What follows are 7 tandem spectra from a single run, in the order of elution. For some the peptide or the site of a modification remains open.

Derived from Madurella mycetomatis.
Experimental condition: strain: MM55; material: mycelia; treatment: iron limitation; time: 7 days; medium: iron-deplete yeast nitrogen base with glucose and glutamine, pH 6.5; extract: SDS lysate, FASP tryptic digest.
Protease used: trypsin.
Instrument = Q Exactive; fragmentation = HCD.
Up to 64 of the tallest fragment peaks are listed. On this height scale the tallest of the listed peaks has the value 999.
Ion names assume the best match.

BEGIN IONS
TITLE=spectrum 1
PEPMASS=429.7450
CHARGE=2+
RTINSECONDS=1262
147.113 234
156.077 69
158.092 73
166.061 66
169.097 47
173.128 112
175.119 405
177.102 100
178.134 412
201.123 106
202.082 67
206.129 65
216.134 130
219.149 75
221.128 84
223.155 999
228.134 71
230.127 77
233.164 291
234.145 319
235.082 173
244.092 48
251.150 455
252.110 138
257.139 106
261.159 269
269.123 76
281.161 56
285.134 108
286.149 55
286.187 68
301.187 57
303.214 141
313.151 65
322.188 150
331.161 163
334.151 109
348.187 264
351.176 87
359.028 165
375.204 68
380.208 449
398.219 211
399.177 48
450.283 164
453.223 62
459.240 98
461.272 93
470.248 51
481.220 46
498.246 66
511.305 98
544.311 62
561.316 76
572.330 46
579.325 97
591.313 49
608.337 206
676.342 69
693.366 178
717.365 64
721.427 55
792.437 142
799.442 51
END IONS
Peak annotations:
147.113  y1
202.082  internal NS
216.134  y2-H2O
223.155  a2
228.134  internal LN
233.164  internal IF-CO
234.145  y2
251.150  b2
261.159  internal IF
331.161  y3-NH3
348.187  y3
375.204  internal FLN
380.208  b3-H2O
398.219  b3
461.272  y4
511.305  b4
591.313  y5-NH3
608.337  y5
721.427  y6
Proposed peptide: HIFLNSK 0.99
Error: -0.6 ppm
Explained intensity: 49%

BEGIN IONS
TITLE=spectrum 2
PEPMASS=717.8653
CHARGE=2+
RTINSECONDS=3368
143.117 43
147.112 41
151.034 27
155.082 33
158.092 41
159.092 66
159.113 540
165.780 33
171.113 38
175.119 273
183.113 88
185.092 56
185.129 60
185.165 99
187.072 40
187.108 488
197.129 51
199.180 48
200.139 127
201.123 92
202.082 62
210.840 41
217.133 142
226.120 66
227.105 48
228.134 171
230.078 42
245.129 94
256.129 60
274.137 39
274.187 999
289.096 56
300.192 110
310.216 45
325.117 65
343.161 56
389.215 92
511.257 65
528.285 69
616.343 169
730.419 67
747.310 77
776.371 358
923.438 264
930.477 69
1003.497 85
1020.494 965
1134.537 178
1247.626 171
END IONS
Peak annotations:
158.092  y1-NH3
159.113  a2
175.119  y1
187.108  b2
200.139  internal LN-CO
217.133  internal PF-CO
228.134  internal LN
245.129  internal PF
274.187  y2
289.096  internal C(cam)Q
300.192  b3
343.161  internal QVD
389.215  y3
616.343  y5
747.310  internal PFC(cam)QVD
776.371  y6
923.438  y7
1020.494  y8
1134.537  y9
1247.626  y10
Proposed peptide: SVLNPFC(cam)QVDVR as its M+1 isotope 0.99
Explained intensity: 77%

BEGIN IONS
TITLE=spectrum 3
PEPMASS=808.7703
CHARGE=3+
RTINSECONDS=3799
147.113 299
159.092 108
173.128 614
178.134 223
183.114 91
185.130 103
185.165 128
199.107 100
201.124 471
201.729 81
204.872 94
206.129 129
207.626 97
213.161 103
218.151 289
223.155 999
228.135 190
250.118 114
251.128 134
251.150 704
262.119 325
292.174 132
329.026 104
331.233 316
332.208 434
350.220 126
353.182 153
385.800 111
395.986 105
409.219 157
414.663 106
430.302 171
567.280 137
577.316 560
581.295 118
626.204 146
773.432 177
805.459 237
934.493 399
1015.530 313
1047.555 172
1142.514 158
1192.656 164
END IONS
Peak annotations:
147.113  y1
185.130  internal LA
185.165  internal LV-CO
201.124  y2-NH3
213.161  internal LV
218.151  y2
223.155  a2
228.135  internal VGA
251.150  b2
331.233  y3
332.208  b3-H2O
350.220  b3
430.302  y4
805.459  b8
934.493  b9
Proposed peptide: HLVGAVLDELC(cam)KQENSSLVLAK as its M+1 isotope 0.90
Explained intensity: 50%

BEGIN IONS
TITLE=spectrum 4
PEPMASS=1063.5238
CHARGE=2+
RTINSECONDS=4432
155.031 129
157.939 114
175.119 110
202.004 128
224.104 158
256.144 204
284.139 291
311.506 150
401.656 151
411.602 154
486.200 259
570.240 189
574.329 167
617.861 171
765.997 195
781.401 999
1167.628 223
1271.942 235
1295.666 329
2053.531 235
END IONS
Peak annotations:
175.119  y1
224.104  b3-H2O
486.200  internal PWSD
781.401  y6
1167.628  y10
1295.666  y11
Proposed peptide: GSPWSDTVQSSLVPAQYFR as its M+1 isotope 0.60

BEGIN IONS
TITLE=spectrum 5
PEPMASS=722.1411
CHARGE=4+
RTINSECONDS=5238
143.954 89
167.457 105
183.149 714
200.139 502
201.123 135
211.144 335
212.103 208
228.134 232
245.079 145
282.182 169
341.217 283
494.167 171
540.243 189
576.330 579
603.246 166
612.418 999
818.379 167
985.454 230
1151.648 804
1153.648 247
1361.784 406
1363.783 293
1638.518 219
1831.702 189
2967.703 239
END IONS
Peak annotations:
183.149  internal PI-CO
200.139  a2
211.144  internal PI
212.103  internal PN
228.134  b2
245.079  internal ED
282.182  internal API
341.217  b3
540.243  internal PNVND
576.330  y10^2+
612.418  y5
985.454  b9
1151.648  y10
1361.784  y12
Proposed peptide: NLLEDLGDDVASAPIPIPNVNDPVLRK as its M+1 isotope 0.60

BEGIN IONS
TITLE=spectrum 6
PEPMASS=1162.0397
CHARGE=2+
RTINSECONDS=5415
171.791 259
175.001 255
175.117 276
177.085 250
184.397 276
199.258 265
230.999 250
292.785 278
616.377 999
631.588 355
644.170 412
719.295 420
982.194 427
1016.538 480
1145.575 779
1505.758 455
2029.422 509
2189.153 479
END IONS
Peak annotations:
175.117  y1
616.377  y5
1016.538  y9
1145.575  y10
1505.758  y13
Proposed peptide: DAGDGISDSNFVEDVADNTILR 0.60

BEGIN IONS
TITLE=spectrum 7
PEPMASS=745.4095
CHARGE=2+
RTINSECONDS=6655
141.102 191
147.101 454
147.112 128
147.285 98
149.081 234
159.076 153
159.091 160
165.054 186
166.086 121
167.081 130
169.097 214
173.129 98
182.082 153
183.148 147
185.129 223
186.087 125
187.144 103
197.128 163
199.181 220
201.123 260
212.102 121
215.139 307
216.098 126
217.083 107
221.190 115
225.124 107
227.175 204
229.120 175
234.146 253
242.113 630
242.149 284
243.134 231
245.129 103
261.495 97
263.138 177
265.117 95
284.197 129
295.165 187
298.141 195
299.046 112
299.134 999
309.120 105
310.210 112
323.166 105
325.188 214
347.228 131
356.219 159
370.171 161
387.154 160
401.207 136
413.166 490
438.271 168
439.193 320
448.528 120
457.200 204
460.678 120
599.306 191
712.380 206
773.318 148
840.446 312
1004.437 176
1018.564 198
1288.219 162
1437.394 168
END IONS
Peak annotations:
182.082  y1
185.129  b2
242.149  b3
295.165  y2
599.306  b6
712.380  b7
840.446  b8
Proposed peptide: LAGEEVLQILELY 0.85
Error: -2.1 ppm
Explained intensity: 12%